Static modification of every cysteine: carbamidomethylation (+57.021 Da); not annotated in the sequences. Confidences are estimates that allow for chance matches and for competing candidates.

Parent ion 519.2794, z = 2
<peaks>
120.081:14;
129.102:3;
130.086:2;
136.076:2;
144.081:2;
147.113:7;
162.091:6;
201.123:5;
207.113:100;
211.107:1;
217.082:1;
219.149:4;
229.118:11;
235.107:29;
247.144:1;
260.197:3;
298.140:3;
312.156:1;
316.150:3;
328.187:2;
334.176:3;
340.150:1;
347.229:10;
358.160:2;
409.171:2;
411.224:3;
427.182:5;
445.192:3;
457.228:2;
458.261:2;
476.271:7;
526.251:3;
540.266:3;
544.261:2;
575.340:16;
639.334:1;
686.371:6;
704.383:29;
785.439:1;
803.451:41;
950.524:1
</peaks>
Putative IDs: {"SFVEVESIK": "99%"}
Modifications: none
Formula: C47H76N10O16
Calculated monoisotopic mass: 1036.5441 Da
Mass error: +0.2 ppm
Intensity explained: 92%
Specificity: one end was not made by the enzyme
Order taken from the database: none
Assignments: 147.113 [y1] | 260.197 [y2] | 347.229 [y3] | 476.271 [y4] | 575.340 [y5] | 704.383 [y6] | 803.451 [y7] | 950.524 [y8] | 235.107 [b2] | 334.176 [b3] | 129.102 [y1-H2O] | 130.086 [y1-NH3] | 458.261 [y4-H2O] | 686.371 [y6-H2O] | 785.439 [y7-H2O] | 207.113 [a2] | 201.123 [SI internal] | 211.107 [VE-H2O internal] | 217.082 [ES internal] | 219.149 [FV-CO internal] | 229.118 [VE internal] | 247.144 [FV internal] | 298.140 [VES-H2O internal] | 316.150 [VES internal] | 328.187 [VEV internal] | 340.150 [EVE-H2O internal] | 358.160 [EVE internal] | 445.192 [EVES internal] | 457.228 [VEVE internal] | 120.081 [imm F]

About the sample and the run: Enzyme used for proteolysis: trypsin. Spectra were acquired by HCD fragmentation; the instrument was Orbitrap Exploris 480.